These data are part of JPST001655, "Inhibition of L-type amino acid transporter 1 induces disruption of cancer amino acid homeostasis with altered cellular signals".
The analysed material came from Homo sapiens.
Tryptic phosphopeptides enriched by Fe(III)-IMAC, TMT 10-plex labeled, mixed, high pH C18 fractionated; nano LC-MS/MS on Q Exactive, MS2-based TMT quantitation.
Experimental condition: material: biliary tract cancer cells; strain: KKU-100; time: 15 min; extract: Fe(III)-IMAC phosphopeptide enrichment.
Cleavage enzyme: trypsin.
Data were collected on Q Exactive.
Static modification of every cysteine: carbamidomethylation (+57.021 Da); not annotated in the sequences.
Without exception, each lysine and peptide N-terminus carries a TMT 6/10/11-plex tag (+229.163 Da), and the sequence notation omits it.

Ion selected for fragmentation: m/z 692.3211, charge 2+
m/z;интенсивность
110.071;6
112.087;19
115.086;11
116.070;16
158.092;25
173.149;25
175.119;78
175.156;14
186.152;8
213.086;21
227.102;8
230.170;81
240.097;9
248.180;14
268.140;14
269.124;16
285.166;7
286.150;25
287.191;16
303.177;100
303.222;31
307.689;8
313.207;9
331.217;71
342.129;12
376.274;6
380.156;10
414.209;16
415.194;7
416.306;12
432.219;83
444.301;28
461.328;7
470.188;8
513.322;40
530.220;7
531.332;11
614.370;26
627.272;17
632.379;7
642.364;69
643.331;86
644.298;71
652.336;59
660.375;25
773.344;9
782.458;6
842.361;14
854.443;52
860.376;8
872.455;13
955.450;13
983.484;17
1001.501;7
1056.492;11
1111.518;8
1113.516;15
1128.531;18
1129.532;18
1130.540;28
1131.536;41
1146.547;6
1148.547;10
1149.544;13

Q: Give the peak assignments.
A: [(303.177, "y2"), (643.331, "precursor-H3PO4 2+"), (432.219, "y3"), (230.170, "whole tag"), (175.119, "y1"), (331.217, "b1"), (644.298, "y5"), (642.364, "b4-H3PO4"), (854.443, "b6-H3PO4"), (513.322, "b3-H3PO4"), (303.222, "a1"), (444.301, "b2"), (286.150, "y2-NH3"), (158.092, "y1-NH3"), (213.086, "int PD"), (112.087, "imm(R-NH3)"), (983.484, "b7-H3PO4"), (627.272, "y5-NH3"), (414.209, "y3-H2O"), (842.361, "y7-H3PO4"), (955.450, "y8-H3PO4"), (342.129, "int EPD"), (416.306, "a2"), (773.344, "y6"), (227.102, "int EP"), (470.188, "int PDEQ"), (415.194, "y3-NH3"), (285.166, "y2-H2O"), (530.220, "y4-NH3")]

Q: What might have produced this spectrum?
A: TIS(+79.97)EPDEQR
Conf.: firm, 99%
Other possibilities: none found